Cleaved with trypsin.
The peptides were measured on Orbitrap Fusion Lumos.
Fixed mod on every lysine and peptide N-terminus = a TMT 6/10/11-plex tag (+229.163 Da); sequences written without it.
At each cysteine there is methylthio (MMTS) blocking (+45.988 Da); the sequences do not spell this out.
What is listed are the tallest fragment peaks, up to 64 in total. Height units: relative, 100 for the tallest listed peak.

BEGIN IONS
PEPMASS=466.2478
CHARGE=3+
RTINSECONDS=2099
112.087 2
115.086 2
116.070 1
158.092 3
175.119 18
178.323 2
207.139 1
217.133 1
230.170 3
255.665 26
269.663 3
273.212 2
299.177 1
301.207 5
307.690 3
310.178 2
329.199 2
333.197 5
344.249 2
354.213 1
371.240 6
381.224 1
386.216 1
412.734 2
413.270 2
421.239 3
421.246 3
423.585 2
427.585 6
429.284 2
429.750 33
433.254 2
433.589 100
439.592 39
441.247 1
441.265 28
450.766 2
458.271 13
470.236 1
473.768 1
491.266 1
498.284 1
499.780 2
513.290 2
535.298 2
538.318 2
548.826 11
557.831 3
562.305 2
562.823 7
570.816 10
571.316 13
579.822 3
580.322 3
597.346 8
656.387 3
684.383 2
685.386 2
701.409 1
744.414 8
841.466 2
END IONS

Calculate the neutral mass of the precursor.
1395.722 Da; that is (m/z − 1.00728) times 3.

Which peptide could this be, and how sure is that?
1. AAS[Phospho]PFRSPVR (prob. 99%)

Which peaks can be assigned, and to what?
{"y1": 175.119, "y3": 371.240, "y4": 458.271, "y5(2+)": 307.690, "y6(2+)": 381.224, "y7(2+)": 429.750, "b1": 301.207, "b6(2+)": 470.236, "y1-17": 158.092, "y3-17": 354.213, "y4-17": 441.247, "y5-17": 597.346, "y5-17(2+)": 299.177, "y6-17": 744.414, "y7-17": 841.466, "y7-17(2+)": 421.239, "y9-98(2+)": 499.780, "b3-98": 441.265, "b4-98": 538.318, "b5-98": 685.386, "b6-98(2+)": 421.246, "b8-98(2+)": 513.290, "b9-98(2+)": 562.823, "a1": 273.212, "a2": 344.249, "precursor-98(3+)": 433.589, "int PFRSPV": 684.383, "R-17 immonium": 112.087, "tag ion": 230.170}

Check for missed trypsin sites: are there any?
Uncut after R6; total 1.